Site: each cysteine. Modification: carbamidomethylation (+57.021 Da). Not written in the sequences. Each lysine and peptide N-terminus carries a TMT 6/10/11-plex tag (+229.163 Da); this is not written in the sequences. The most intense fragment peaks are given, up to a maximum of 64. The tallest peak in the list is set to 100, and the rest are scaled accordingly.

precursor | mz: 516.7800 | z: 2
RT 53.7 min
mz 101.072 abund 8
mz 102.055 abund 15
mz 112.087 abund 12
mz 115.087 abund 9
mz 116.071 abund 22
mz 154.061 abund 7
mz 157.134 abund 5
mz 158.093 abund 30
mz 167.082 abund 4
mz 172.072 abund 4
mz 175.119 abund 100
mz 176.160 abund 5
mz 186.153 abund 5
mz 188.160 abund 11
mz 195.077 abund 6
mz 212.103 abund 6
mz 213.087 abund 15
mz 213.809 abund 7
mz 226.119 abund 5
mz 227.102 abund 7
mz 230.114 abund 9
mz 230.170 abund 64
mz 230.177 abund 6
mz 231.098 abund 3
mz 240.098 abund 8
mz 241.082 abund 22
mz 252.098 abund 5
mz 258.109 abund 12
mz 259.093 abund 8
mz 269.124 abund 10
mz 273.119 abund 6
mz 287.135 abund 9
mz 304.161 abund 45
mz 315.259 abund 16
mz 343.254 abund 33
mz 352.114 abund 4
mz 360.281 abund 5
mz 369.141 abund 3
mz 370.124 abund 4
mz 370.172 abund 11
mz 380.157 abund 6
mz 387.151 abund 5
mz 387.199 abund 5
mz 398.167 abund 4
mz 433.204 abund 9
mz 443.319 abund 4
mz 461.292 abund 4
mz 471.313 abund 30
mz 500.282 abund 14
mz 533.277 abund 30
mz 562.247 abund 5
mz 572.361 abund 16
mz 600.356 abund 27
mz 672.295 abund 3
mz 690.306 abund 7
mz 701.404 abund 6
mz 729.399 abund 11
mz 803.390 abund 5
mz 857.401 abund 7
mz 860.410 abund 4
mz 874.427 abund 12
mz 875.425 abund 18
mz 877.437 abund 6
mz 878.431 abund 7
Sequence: STDIPDR, probability 75%
Fragment assignments: 175.119 y1 | 387.199 y3 | 500.282 y4 | 533.277 b3 | 158.093 y1-NH3 | 273.119 y2-NH3 | 370.172 y3-NH3 | 112.087 imm. R-NH3 | 230.170 whole tag

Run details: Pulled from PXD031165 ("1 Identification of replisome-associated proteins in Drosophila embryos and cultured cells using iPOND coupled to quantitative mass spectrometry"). Taxonomy: Drosophila melanogaster. Proteins were cut into peptides with trypsin. Fragmented by HCD.